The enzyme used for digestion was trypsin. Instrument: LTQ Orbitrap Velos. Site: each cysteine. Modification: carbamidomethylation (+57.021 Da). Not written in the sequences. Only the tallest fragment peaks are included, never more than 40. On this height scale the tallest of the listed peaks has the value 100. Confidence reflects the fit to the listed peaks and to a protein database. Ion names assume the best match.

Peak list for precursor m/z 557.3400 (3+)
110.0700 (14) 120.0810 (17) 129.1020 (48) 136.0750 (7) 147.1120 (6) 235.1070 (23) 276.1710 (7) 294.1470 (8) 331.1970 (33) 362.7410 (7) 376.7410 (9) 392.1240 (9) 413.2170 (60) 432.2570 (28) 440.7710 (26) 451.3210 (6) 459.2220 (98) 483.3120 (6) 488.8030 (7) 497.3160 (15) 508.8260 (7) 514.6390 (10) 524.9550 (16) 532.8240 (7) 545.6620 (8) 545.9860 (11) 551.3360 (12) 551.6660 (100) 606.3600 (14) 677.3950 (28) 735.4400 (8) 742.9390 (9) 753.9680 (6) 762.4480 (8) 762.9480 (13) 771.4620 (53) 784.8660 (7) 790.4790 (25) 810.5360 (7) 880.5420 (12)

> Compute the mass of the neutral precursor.
The m/z less the proton mass (1.00728), all multiplied by 3, is 1668.998 Da.

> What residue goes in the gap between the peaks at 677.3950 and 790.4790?
The two peaks differ by 113.0840; this matches leucine or isoleucine (L/I), residue mass 113.0841.

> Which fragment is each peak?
[(147.11, "y1+ +K"), (331.20, "y3+ +PS"), (606.36, "y5+ +FK"), (677.40, "y6+ +A"), (790.48, "y7+ +I"), (742.94, "y13++"), (771.46, "y14++ +G"), (514.64, "y14+++"), (376.74, "b7++"), (880.54, "b8+ +Q"), (440.77, "b8++"), (497.32, "b9++ +I"), (532.82, "b10++ +A"), (762.45, "b14++"), (129.10, "y1-H2O+"), (762.95, "y14-NH3++"), (735.44, "b7-NH3+"), (432.26, "b8-NH3++"), (488.80, "b9-NH3++"), (551.34, "parent-H2O+++"), (551.67, "parent-NH3+++"), (276.17, "internal FK"), (120.08, "imm(F)")]

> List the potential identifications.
{"KGSRPIIQIAFKPSK": "99%"}